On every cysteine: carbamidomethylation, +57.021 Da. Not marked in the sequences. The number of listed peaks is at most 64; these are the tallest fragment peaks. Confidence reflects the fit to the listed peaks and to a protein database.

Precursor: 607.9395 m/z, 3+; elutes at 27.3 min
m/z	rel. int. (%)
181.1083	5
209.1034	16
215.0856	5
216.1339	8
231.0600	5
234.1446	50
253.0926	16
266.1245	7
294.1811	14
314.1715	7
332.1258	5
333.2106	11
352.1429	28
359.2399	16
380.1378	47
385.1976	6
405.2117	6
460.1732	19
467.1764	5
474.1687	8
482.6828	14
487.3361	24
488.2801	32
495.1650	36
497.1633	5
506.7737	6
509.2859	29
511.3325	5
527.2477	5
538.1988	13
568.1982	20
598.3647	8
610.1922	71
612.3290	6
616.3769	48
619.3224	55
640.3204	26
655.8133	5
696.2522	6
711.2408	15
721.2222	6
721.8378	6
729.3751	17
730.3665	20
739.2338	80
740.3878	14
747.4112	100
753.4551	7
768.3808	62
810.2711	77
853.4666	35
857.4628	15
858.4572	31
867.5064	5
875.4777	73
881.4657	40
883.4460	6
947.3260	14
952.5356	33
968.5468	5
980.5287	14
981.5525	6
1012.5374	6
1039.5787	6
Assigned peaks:
y(6) 747.4112
b(6) 739.2338
b(7) 810.2711
y(7) 875.4777
b(5) 610.1922
y(5) 616.3769
b(3) 380.1378
b(4) 495.1650
y(7)-NH3 858.4572
a(3) 352.1429
y(4) 487.3361
internal-AH 209.1034
internal-HD 253.0926
y(7)-H2O 857.4628
a(6) 711.2408
b(8) 947.3260
b(9)++ 538.1988
b(8)++ 474.1687
y(5)-H2O 598.3647
internal-HQ 266.1245
internal-EAL 314.1715
y(8)++ 506.7737
b(6)-H2O 721.2222
y(12)++ 721.8378
y(8) 1012.5374
y(11)-NH3++ 655.8133
y(13)+++ 527.2477
a(2) 215.0856
internal-MEA 332.1258
internal-DD 231.0600
internal-HDDE 497.1633
internal-AH-CO 181.1083
Peptide: (-17.03)-QMHDDEAHQMEALRK [99%]
Modified residues: cyclisation to pyroglutamate on the N-terminus
Elemental formula: C74H116N24O26S2
Precursor mass error: +1.8 ppm
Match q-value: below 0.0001
Protein match: Trichohyalin-plectin-homology domain-containing protein (LMXM_36_4910, E9ATS5)
Location: 137-151
Species: Leishmania mexicana
Stretches of unproven order: Q1-M2, A12-K15
Probably co-isolated: RTPPGMQIVSK (2+), giving y(2) 234.1446, y(3) 333.2106, b(5) 509.2859, b(6) 640.3204, b(7) 768.3808, b(8) 881.4657, b(9) 980.5287

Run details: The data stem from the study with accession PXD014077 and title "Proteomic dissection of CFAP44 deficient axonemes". Source organism: Leishmania mexicana MHOM/GT/2001/U1103. Conditions of this sample: strain: MHOM/GT/2001/U1103 Cas9 T7; material: flagellar skeletons (axonemes) of promastigotes; genotype: parental (Cas9 T7); extract: detergent- and salt-insoluble flagellar skeleton fraction. Digestion of the proteins employed trypsin. Data were collected with HCD fragmentation on Q Exactive.